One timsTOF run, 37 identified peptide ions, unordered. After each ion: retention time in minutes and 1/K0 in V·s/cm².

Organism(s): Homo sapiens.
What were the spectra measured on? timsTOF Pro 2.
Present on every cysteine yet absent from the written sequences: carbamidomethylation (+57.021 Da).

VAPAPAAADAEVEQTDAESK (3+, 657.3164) RT 48.0 min; 1/K0 = 0.965
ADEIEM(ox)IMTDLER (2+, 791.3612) RT 90.1 min; 1/K0 = 1.077
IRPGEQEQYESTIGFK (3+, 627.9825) RT 52.7 min; 1/K0 = 0.864
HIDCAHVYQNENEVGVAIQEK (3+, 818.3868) RT 51.3 min; 1/K0 = 0.978
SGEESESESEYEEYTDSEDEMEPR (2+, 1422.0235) RT 59.5 min; 1/K0 = 1.325
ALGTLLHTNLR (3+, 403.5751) RT 56.1 min; 1/K0 = 0.798
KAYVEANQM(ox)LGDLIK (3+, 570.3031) RT 59.2 min; 1/K0 = 0.866
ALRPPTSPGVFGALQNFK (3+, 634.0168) RT 76.5 min; 1/K0 = 0.873
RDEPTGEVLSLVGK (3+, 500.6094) RT 62.3 min; 1/K0 = 0.843
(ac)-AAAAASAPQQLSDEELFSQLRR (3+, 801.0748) RT 82.9 min; 1/K0 = 1.056
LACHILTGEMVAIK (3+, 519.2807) RT 63.3 min; 1/K0 = 0.808
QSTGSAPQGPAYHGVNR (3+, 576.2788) RT 27.5 min; 1/K0 = 0.871
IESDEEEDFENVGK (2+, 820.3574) RT 52.4 min; 1/K0 = 1.086
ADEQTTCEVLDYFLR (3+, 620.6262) RT 93.1 min; 1/K0 = 0.885
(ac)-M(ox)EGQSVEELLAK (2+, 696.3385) RT 75.1 min; 1/K0 = 1.028
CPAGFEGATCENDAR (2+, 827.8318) RT 37.3 min; 1/K0 = 1.048
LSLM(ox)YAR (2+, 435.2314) RT 44.9 min; 1/K0 = 0.831
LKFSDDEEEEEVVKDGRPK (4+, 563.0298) RT 47.1 min; 1/K0 = 0.835
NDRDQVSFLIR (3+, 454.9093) RT 57.2 min; 1/K0 = 0.805
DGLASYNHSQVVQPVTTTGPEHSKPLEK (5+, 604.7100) RT 50.1 min; 1/K0 = 0.935
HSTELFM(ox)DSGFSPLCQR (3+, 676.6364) RT 67.0 min; 1/K0 = 0.878
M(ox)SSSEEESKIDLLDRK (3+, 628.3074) RT 43.2 min; 1/K0 = 0.917
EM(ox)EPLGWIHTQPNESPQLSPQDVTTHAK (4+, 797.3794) RT 68.6 min; 1/K0 = 1.060
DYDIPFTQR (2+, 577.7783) RT 65.1 min; 1/K0 = 0.925
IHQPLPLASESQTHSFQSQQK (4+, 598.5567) RT 46.6 min; 1/K0 = 0.905
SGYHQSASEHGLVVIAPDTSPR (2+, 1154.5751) RT 49.6 min; 1/K0 = 1.277
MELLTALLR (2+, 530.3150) RT 87.8 min; 1/K0 = 0.901
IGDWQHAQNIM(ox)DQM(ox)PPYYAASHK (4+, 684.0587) RT 55.2 min; 1/K0 = 0.935
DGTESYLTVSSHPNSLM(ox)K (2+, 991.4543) RT 53.5 min; 1/K0 = 1.236
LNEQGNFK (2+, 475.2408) RT 34.9 min; 1/K0 = 0.823
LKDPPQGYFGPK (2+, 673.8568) RT 42.2 min; 1/K0 = 0.996
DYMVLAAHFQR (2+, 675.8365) RT 63.2 min; 1/K0 = 1.036
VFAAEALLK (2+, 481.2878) RT 66.9 min; 1/K0 = 0.847
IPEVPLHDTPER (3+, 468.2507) RT 50.0 min; 1/K0 = 0.862
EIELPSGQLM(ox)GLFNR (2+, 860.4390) RT 85.9 min; 1/K0 = 1.094
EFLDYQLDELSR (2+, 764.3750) RT 78.8 min; 1/K0 = 1.052
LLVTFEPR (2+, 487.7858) RT 63.0 min; 1/K0 = 0.875